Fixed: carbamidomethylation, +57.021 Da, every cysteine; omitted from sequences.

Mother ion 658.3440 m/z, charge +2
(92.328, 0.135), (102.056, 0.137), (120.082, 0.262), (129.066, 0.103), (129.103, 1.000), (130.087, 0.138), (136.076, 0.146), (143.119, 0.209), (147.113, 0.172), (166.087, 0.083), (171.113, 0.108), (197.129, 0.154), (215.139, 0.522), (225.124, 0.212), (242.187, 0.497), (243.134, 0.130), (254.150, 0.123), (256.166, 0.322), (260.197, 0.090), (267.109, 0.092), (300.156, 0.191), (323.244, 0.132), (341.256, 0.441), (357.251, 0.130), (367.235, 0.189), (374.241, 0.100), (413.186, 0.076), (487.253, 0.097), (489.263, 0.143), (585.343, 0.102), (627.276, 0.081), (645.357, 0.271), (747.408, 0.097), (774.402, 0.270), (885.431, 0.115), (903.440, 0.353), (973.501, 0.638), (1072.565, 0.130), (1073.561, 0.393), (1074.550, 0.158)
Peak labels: 129.10 y1-H2O | 215.14 a2 | 903.44 y8 | 645.36 y6 | 774.40 y7 | 225.12 b2-H2O | 300.16 b3 | 147.11 y1 | 489.26 y4 | 130.09 y1-NH3 | 102.06 a1 | 243.13 b2 | 885.43 y8-H2O | 374.24 y3 | 260.20 y2
Best candidate: ELGLEEGVDNLK
Confidence: 99%
Other contenders: nothing close
PTMs: none | Monoisotopic mass: 1314.6667 Da | Matched intensity: 44% | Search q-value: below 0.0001 | Species: Mus musculus | Neutral mass: 1314.673 Da
Likely interfering peptide: LKVPEWVDTVK (2+, m/z 657.38): 242.19 b2 | 341.26 b3 | 747.41 y6 | 973.50 y8 | 1072.57 y9

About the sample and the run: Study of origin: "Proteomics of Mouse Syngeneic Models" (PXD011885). Species of origin: Mus musculus. Conditions of this sample: strain: EL4; tumor type: T cell lymphoma; extract: membrane-enriched fraction. Proteins were proteolysed with trypsin. Setup: Q Exactive, HCD.